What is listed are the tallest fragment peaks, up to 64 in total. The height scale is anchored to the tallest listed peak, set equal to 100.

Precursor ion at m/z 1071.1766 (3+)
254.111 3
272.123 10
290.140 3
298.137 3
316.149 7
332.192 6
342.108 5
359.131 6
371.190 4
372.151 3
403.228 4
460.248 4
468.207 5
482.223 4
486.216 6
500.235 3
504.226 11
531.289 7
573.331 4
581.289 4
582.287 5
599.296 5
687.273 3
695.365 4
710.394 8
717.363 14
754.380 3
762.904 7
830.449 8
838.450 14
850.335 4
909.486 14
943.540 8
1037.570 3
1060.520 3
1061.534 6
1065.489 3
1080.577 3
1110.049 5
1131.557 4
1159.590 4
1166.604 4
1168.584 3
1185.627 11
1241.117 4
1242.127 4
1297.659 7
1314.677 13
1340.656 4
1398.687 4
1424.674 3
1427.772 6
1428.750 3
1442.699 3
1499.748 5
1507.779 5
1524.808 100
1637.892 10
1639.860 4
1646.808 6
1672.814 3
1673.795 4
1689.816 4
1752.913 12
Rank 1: WGDAGAEYVVESTGVFTT[Formyl]M[Oxidation]EKAGAHLQGGAK (prob. 35%) or none of these (prob. 65%)
Neutral mass: 3210.508 Da
Peak assignments: 332.19 [y4] | 359.13 [b3] | 460.25 [y5] | 573.33 [y6] | 687.27 [b7] | 710.39 [y7] | 838.45 [y9] | 850.34 [b8] | 909.49 [y10] | 1037.57 [y11] | 1065.49 [parent-NH3^3] | 1166.60 [y12] | 1424.67 [y14-H2O] | 1442.70 [y14] | 1672.81 [y16-H2O] | 1673.80 [y16-NH3]

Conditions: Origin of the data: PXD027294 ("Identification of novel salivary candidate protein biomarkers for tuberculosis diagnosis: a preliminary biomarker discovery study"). The sample was sourced from Homo sapiens. Experimental condition: material: saliva. The protein sample was treated with trypsin for digestion. Instrument and fragmentation method: Q Exactive, HCD.